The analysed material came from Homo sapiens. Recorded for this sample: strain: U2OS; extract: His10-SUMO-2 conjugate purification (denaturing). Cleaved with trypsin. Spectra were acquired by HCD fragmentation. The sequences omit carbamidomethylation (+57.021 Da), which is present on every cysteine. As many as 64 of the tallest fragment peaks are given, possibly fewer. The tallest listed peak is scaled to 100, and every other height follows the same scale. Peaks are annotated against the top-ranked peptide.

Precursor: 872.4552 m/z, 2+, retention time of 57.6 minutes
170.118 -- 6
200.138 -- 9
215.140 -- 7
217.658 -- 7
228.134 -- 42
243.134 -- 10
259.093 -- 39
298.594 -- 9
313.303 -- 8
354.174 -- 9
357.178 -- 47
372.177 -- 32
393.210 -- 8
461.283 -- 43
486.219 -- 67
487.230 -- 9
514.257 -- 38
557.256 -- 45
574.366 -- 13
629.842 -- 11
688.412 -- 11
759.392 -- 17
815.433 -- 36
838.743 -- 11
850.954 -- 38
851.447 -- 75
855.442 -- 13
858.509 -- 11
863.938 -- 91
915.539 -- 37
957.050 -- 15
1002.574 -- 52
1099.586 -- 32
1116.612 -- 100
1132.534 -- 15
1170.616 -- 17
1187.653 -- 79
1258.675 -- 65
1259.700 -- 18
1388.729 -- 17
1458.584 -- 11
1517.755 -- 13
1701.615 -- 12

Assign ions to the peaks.
a2 200.14 | LE-CO internal 215.14 | b2 228.13 | LE internal 243.13 | EE internal 259.09 | b3 357.18 | LEE internal 372.18 | y4 461.28 | b4 486.22 | b5 557.26 | y5 574.37 | y13++ 629.84 | y6 688.41 | y16++ 815.43 | y8 858.51 | p-NH3++ 863.94 | y9 915.54 | y10 1002.57 | y11-NH3 1099.59 | y11 1116.61 | y12-NH3 1170.62 | y12 1187.65 | y13 1258.68

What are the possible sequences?
[Carbamyl]-ALEEAANSGGLNLSARK, secure

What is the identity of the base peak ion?
You are looking at y11 at m/z 1116.612, which corresponds to the last 11 residues (NSGGLNLSARK), charge 1+.

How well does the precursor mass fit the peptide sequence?
Computed m/z 872.4528, giving +2.7 ppm error.

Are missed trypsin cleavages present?
1 missed: after R16.

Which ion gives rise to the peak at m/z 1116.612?
The peak at m/z 1116.612 is y11: the last 11 residues (NSGGLNLSARK), charge 1+.